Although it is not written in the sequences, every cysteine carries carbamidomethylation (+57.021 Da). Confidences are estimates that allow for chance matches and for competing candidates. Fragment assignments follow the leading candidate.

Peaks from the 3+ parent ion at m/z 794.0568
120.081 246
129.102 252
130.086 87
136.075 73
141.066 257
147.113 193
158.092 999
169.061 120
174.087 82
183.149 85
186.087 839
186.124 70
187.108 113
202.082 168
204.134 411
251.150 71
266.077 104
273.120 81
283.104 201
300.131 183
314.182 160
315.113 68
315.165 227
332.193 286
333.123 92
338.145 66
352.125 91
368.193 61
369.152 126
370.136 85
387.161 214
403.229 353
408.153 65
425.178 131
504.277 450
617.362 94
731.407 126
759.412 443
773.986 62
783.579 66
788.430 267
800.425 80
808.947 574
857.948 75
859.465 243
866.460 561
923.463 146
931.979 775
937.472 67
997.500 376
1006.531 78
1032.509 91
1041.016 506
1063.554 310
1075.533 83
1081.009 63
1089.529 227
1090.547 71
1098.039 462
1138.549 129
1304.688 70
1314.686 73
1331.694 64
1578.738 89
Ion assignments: 147.11 (y1), 204.13 (y2), 332.19 (y3), 403.23 (y4), 504.28 (y5), 617.36 (y6), 731.41 (y7), 788.43 (y8), 859.47 (y9), 1006.53 (y10), 1063.55 (y11), 1304.69 (y13), 759.41 (y15^2+), 808.95 (y16^2+), 866.46 (y17^2+), 931.98 (y18^2+), 997.50 (y19^2+), 1041.02 (y20^2+), 1098.04 (y21^2+), 186.09 (b2), 300.13 (b3), 387.16 (b4), 129.10 (y1-18), 130.09 (y1-17), 186.12 (y2-18), 187.11 (y2-17), 314.18 (y3-18), 315.17 (y3-17), 857.95 (y17-17^2+), 923.46 (y18-17^2+), 1032.51 (y20-17^2+), 1089.53 (y21-17^2+), 169.06 (b2-17), 283.10 (b3-17), 369.15 (b4-18), 370.14 (b4-17), 158.09 (a2), 174.09 (int NS-28), 202.08 (int NS), 273.12 (int ANS), 315.11 (int NSM-18), 333.12 (int NSM), 120.08 (imm F)
Peptide call: NANSMMDVGRLQGFAGNITAQGK
Posterior probability: 99%
Modifications: none; Molecular formula: C98H162N32O33S2; Monoisotopic mass: 2379.1423 Da; Matched intensity: 86%; Bonds covered: 19 of 22; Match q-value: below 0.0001; Neutral mass: 2379.149 Da

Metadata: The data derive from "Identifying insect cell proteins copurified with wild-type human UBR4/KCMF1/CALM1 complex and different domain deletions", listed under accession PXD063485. The sample derives from Trichoplusia ni. Sample conditions: strain: High Five cells; material: purified recombinant human UBR4/KCMF1/CALM1 complex with copurified insect proteins; extract: HisTrap affinity and size-exclusion purification. The enzyme used for digestion was trypsin. Spectra were recorded on Orbitrap Exploris 480 using HCD fragmentation.